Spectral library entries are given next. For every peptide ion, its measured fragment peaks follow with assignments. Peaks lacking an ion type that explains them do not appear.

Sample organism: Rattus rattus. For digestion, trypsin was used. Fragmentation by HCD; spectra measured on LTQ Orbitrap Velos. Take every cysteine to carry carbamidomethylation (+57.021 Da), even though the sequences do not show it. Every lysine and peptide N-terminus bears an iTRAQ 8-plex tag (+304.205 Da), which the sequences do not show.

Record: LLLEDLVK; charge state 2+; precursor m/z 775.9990
102.055	3	E immonium
305.210	18	intact tag
340.151	6	int LED-H2O
358.161	25	int LED
390.299	21	a1
418.295	100	b1
451.316	12	y1
471.248	4	int LLED
503.385	9	a2
531.379	25	b2
616.465	2	a3
644.464	7	b3
773.507	3	b4
888.534	6	b5
Assignment confidence: almost certain, 99%

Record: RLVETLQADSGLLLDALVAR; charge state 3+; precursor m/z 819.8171
101.071	22	Q immonium
143.118	7	int GL-CO
158.092	10	y1-NH3
171.113	6	int GL
175.119	55	y1
185.129	7	int AL
187.072	5	int AD
199.181	8	int LL-CO
227.176	7	int LL
229.115	8	int VE
229.132	11	y2-NH3
231.160	9	b1++
242.149	5	int LQ
246.156	11	y2
258.144	7	int SGL
260.087	5	int DSG
284.196	10	int GLL
287.701	5	b2++
300.156	29	int LDA
305.210	5	intact tag
315.130	5	int QAD
328.198	10	y3-NH3
337.236	9	b3++
342.203	9	int LVE
345.225	10	y3
371.229	5	int SGLL
399.222	6	int DALV
401.756	40	b4++
413.240	11	int LLDA
443.276	29	b5-H2O++
452.281	69	b5++
458.307	8	y4
461.309	11	b1
499.816	8	b6-H2O++
508.822	27	b6++
529.345	100	y5
557.367	15	b2-NH3
572.852	43	b7++
608.372	10	b8++
644.373	30	y6
656.441	8	b3-NH3
657.374	5	y13++
657.872	6	y13++ 13C
665.885	23	b9++
673.464	10	b3
709.400	5	b10++
728.904	7	b11-H2O++
737.909	10	b11++
757.456	34	y7
774.513	9	a4
785.480	8	b4-NH3
802.506	32	b4
870.539	35	y8
875.561	15	a5
885.545	27	b5-H2O
903.555	24	b5
983.625	7	y9
988.643	32	a6
1016.637	25	b6
1040.647	15	y10
1116.706	7	a7
1127.675	16	y11
1144.702	8	b7
1242.708	5	y12
1243.693	5	y12 13C
Assignment confidence: almost certain, 99%

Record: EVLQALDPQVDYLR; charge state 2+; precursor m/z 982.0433
101.071	8	Q immonium
102.055	2	E immonium
112.087	4	R-NH3 immonium
136.076	39	Y immonium
157.107	2	y1-H2O
158.092	14	y1-NH3
175.119	51	y1
185.092	3	int DP-CO
198.124	14	int PQ-CO
200.103	3	int QA
200.139	3	int QV-CO
201.124	4	int LD-CO
213.087	3	int DP
215.103	2	int VD
226.119	73	int PQ
228.136	2	int QV
229.118	4	int LD
242.150	8	int LQ
249.160	20	int YL-CO
251.102	11	int DY-CO
271.177	12	y2-NH3
277.154	5	int YL
279.098	6	int DY
288.203	7	y2
300.156	2	int ALD
305.208	4	intact tag
313.187	5	int LQA
325.187	12	int PQV
341.146	4	int DPQ
341.219	2	int VLQ
343.161	7	int QVD
378.166	5	int VDY
406.257	12	a1
428.217	2	int QALD
433.250	5	y3-H2O
434.252	100	b1
440.214	23	int DPQV
451.267	36	y3
505.326	11	a2
533.320	22	b2
549.268	3	y4-NH3
566.297	2	y4
603.278	3	int PQVDY
618.410	2	a3
646.406	7	b3
774.464	4	b4
890.473	15	y7
Assignment confidence: almost certain, 99%

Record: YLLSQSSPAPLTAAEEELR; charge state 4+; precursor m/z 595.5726
102.055	11	E immonium
136.075	10	Y immonium
141.101	11	int PA-CO
158.092	9	y1-NH3
169.097	15	int PA
173.092	6	int TA
175.119	39	y1
183.149	33	int PL-CO
198.087	6	int SQ-H2O
201.123	6	int LS
211.144	12	int PL
216.098	16	int SQ
241.083	7	int EE-H2O
259.092	9	int EE
271.177	11	y2-NH3
288.203	37	y2
294.181	33	int PLT-H2O
305.210	13	intact tag
312.192	11	int PLT
417.248	18	y3
440.274	10	a1
468.272	100	b1
546.288	42	y4
553.362	9	a2
556.293	8	y10-NH3++
581.358	97	b2
583.314	10	int PLTAAE
584.308	5	int PLTAAE 13C
675.330	36	y5
694.440	43	b3
746.368	53	y6
763.466	11	b4-H2O
781.464	9	b4
817.404	33	y7
909.526	8	b5
918.456	35	y8
1031.539	6	y9
1065.587	11	b7-H2O
1110.583	10	y10-H2O
1111.566	7	y10-NH3
1128.594	14	y10
1129.595	18	y10 13C
Assignment confidence: almost certain, 99%